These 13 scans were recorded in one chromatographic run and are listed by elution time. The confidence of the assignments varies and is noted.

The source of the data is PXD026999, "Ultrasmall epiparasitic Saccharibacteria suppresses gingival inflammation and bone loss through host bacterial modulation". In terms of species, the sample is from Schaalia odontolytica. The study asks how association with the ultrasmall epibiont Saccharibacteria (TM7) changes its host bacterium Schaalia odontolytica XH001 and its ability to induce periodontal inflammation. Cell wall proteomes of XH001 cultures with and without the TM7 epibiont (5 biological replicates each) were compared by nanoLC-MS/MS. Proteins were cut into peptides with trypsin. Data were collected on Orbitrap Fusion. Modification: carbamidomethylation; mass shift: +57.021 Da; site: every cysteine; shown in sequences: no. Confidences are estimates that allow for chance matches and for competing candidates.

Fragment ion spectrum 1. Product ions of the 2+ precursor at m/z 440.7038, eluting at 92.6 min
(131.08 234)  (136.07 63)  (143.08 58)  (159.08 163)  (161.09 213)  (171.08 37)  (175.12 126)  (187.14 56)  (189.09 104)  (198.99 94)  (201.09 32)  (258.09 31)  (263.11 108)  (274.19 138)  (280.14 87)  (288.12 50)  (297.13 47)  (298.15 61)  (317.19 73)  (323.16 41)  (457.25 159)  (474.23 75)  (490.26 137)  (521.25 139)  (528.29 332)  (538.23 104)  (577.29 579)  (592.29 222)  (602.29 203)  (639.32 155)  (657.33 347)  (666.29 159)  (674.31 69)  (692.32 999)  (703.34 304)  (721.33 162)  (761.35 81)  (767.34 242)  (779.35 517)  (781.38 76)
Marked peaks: y1 at 175.12, y2 at 274.19, y4 at 490.26, y5 at 577.29, y6 at 692.32, y7 at 779.35, b2 at 189.09, y6-H2O at 674.31, y7-H2O at 761.35, b2-H2O at 171.08, a2 at 161.09
Peptide: TSDSSEVR (prob. 0.98)
Modified residues: none
Residues the ladder does not order: S5-E6

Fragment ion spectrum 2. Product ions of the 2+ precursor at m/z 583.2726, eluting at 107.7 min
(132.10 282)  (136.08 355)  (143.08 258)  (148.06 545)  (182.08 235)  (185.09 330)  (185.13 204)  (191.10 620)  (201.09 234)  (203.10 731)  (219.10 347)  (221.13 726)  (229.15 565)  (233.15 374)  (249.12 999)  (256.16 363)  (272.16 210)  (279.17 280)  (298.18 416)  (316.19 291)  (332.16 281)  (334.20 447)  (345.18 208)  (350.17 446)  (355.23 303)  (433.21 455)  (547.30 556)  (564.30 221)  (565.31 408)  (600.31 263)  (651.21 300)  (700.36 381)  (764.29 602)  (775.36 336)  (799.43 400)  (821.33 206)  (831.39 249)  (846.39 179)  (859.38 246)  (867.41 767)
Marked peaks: no ion series assigned
Peptide: unassigned

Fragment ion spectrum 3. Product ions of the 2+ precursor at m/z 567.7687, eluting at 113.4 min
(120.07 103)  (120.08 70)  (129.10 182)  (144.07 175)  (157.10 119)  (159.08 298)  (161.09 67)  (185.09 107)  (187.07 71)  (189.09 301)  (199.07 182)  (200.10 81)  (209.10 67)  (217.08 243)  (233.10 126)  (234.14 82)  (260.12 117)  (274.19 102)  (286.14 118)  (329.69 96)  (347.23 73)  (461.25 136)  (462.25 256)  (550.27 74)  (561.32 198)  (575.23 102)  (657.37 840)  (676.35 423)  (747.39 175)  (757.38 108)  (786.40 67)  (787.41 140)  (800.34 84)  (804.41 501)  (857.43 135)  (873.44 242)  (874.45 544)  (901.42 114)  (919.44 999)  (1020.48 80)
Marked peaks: y2 at 234.14, y3 at 347.23, y4 at 462.25, y5 at 561.32, y6 at 676.35, y7 at 747.39, y8 at 804.41, b2 at 217.08, y1-H2O at 129.10, y8-H2O at 786.40, y9-NH3 at 901.42, b2-H2O at 199.07, a2 at 189.09, internal-ADV at 286.14
Peptide: DTNGADVDLSK (prob. 0.99)
Modified residues: none
Residues the ladder does not order: D1-T2, S10-K11

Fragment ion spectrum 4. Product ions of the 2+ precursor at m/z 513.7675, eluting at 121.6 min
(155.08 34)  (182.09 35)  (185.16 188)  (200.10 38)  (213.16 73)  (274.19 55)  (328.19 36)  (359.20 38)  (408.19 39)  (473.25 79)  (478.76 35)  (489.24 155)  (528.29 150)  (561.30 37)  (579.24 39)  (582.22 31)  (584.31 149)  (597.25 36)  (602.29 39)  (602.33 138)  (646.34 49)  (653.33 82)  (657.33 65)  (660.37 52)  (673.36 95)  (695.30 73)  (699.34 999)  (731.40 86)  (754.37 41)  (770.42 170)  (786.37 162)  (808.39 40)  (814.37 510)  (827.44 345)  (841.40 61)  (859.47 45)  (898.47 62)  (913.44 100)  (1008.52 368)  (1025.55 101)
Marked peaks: y3 at 359.20, y4 at 473.25, y5 at 602.29, y6 at 699.34, y7 at 814.37, y8 at 913.44, b2 at 213.16, b3 at 328.19, a2 at 185.16
Peptide: IVDPENPSR (prob. 0.90)
Modified residues: none
Residues the ladder does not order: P7-R9

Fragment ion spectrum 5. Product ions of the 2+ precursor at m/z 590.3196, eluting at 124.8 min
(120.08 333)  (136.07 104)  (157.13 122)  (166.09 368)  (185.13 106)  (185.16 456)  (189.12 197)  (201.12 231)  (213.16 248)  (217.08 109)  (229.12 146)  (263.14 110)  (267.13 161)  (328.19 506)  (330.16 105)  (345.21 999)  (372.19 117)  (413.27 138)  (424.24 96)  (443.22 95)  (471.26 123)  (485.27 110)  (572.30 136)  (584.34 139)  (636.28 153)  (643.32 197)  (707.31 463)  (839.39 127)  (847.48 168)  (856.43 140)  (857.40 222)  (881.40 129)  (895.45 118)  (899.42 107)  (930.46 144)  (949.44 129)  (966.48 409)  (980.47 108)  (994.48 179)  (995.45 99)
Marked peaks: no ion series assigned
Peptide: none found

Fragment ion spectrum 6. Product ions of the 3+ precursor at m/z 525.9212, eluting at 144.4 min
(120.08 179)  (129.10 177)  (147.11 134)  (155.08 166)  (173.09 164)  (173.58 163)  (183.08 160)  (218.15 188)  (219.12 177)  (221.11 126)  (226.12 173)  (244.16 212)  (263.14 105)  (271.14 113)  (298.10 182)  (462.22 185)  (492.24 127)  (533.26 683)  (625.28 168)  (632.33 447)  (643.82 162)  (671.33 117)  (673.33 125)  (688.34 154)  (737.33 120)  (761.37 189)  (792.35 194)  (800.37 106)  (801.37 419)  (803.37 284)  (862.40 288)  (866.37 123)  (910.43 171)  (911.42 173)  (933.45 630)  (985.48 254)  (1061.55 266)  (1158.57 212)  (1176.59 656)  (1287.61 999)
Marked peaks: y1 at 147.11, y2 at 218.15, y4 at 462.22, y5 at 533.26, y6 at 632.33, y7 at 761.37, y8 at 862.40, y9 at 933.45, y10 at 1061.55, y11 at 1176.59, y13^2 at 688.34, y1-H2O at 129.10, y11-H2O at 1158.57, y12-NH3 at 1287.61, y12-H2O^2 at 643.82, b2-H2O at 183.08, b6-H2O at 625.28, a2 at 173.09, internal-AAQ at 271.14
Peptide: EAAQDKATEVADEAK (prob. 0.99)
Modified residues: none
Residues the ladder does not order: E1-A2, A3-Q4, D12-E13

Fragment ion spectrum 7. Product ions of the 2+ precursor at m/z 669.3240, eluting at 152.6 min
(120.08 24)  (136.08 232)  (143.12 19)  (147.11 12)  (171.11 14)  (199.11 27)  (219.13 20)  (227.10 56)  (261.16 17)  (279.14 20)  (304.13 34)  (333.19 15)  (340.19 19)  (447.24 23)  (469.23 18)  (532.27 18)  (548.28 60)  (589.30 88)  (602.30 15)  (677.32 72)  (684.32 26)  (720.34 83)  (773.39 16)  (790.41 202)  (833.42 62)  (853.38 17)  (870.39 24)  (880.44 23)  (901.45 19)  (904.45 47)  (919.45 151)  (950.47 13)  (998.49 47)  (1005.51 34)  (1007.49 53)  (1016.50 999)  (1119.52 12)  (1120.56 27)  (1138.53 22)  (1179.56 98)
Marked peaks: y1 at 147.11, y2 at 333.19, y3 at 447.24, y4 at 548.28, y5 at 677.32, y6 at 790.41, y7 at 919.45, y8 at 1016.50, y9 at 1179.56, y6-NH3 at 773.39, y7-H2O at 901.45, y8-H2O at 998.49, b3-H2O at 304.13, internal-PE-CO at 199.11, internal-PE at 227.10, internal-PEL at 340.19, internal-PELE at 469.23, internal-PELETN at 684.32, Imm-Y at 136.08
Peptide: ASYPELETNWK (prob. 0.99)
Modified residues: none
Residues the ladder does not order: A1-S2

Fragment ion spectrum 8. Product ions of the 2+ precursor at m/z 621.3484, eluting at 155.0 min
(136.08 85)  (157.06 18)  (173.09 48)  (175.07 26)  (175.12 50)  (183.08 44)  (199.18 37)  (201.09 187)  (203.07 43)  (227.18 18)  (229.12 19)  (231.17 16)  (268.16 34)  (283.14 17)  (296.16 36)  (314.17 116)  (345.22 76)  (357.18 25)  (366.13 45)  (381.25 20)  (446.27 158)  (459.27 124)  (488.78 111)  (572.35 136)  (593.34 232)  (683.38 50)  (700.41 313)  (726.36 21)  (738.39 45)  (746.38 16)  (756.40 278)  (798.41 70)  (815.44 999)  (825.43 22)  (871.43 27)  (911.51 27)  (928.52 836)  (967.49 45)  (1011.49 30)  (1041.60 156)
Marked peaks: y1 at 175.12, y3 at 345.22, y4 at 459.27, y5 at 572.35, y6 at 700.41, y7 at 815.44, y8 at 928.52, y9 at 1041.60, b2 at 201.09, b3 at 314.17, y6-NH3 at 683.38, y7-NH3 at 798.41, b2-H2O at 183.08, b3-H2O at 296.16, a2 at 173.09, internal-II-CO at 199.18, internal-II at 227.18, internal-ID at 229.12, internal-IDQ at 357.18
Peptide: EAIIDQLNAVR (prob. 0.50); alternatively EAILDQLNAVR (prob. 0.50)
The sequence fits with Ile and with Leu.

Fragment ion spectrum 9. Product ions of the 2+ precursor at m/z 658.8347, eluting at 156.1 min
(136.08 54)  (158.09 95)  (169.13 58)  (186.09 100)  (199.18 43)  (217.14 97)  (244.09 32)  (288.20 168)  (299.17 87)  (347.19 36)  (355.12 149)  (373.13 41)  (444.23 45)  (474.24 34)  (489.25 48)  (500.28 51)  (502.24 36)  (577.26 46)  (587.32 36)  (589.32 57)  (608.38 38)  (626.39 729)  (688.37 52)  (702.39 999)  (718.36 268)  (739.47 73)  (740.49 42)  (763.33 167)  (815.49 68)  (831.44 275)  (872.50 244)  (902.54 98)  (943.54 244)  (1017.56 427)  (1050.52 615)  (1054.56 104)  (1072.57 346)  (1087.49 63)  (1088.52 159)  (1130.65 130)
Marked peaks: y3 at 347.19, y5 at 589.32, y6 at 718.36, y7 at 831.44, y9 at 1072.57, b3 at 373.13, y9-H2O at 1054.56, b3-H2O at 355.12
Peptide: EDQLIEELAEK (prob. 0.85)
Modified residues: none
Residues the ladder does not order: E1-D2, E7-L8, A9-K11

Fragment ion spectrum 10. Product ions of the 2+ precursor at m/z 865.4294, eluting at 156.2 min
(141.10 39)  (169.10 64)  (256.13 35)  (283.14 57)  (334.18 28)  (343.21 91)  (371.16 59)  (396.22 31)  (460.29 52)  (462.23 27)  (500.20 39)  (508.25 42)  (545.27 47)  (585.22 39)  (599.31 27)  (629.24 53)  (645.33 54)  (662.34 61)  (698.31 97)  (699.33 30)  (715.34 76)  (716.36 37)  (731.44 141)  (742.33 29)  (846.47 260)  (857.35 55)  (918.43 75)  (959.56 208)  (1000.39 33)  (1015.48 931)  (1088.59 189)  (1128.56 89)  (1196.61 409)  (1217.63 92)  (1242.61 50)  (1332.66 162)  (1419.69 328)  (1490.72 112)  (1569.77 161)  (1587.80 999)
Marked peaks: y4 at 460.29, y7 at 731.44, y8 at 846.47, y9 at 959.56, y10 at 1088.59, y11 at 1217.63, y12 at 1332.66, y13 at 1419.69, y14 at 1490.72, y15 at 1587.80, y15-H2O at 1569.77, internal-AP-CO at 141.10, internal-AP at 169.10, internal-PAS at 256.13, internal-PASD at 371.16, internal-PASDE at 500.20, internal-PASDEE at 629.24
Peptide: AAPASDEELDSAITALR (prob. 0.90)
Modified residues: none
Residues the ladder does not order: S11-I13, T14-R17

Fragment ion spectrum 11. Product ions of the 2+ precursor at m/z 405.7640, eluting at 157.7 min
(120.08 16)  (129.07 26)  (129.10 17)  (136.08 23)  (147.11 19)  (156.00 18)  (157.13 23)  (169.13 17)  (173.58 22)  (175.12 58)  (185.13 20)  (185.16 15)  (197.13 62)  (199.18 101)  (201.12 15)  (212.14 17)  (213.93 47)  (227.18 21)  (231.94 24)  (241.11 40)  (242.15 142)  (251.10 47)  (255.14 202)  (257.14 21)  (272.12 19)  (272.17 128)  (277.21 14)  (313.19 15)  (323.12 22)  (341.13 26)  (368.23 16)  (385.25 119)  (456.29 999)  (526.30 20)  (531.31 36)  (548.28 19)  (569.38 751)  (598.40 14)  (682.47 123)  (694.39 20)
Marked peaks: y1 at 175.12, y2 at 272.17, y3 at 385.25, y4 at 456.29, y5 at 569.38, y6 at 682.47, b2 at 129.07, b3 at 242.15, y2-NH3 at 255.14, y3-NH3 at 368.23, internal-AL-CO at 157.13, internal-AL at 185.13, internal-LI-CO at 199.18, internal-LI at 227.18
Peptide: GALIAIPR (prob. 0.95)
Modified residues: none
Residues the ladder does not order: G1-A2

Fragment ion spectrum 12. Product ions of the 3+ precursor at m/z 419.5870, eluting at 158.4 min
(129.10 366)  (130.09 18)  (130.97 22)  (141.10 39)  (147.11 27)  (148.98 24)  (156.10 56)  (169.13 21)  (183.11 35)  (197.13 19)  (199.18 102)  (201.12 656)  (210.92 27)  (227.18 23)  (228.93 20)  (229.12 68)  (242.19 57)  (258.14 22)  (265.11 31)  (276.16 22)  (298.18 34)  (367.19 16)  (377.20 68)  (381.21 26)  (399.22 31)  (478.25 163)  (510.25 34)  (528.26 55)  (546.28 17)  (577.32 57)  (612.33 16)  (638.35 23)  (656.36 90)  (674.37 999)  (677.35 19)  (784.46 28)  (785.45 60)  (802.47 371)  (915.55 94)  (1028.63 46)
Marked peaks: y1 at 147.11, y2 at 276.16, y3 at 377.20, y4 at 478.25, y5 at 577.32, y6 at 674.37, y7 at 802.47, y8 at 915.55, y9 at 1028.63, b2 at 229.12, y1-H2O at 129.10, y1-NH3 at 130.09, y2-H2O at 258.14, y6-H2O at 656.36, y7-H2O at 784.46, y7-NH3 at 785.45, a2 at 201.12, internal-PV-CO at 169.13, internal-PV at 197.13, internal-II-CO at 199.18, internal-II at 227.18, internal-LK at 242.19, internal-PVT at 298.18, internal-PVTT at 399.22, internal-PVTTE at 528.26
Peptide: DIILKPVTTEK (prob. 0.99)
Modified residues: none
Residues the ladder does not order: D1-I2

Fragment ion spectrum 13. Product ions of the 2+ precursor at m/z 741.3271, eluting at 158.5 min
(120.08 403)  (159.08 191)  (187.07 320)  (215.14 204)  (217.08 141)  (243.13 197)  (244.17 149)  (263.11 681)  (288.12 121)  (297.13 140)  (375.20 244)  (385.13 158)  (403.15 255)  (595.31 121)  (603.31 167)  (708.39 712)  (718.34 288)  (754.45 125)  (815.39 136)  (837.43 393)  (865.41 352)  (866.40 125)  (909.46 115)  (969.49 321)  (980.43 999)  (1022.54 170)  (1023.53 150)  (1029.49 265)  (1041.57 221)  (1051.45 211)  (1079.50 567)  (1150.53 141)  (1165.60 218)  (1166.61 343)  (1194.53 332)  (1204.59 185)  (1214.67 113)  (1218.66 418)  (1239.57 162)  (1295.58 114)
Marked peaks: y3 at 375.20, y5 at 603.31, y6 at 718.34, y7 at 865.41, y8 at 980.43, y9 at 1079.50, y10 at 1194.53, y11 at 1295.58, b2 at 187.07, b3 at 288.12, b4 at 403.15, b4-H2O at 385.13, a2 at 159.08, internal-TD at 217.08, Imm-F at 120.08
Peptide: DATDVDFDEVNNK (prob. 0.98)
Modified residues: none
Residues the ladder does not order: D1-A2, E9-V10, N11-K13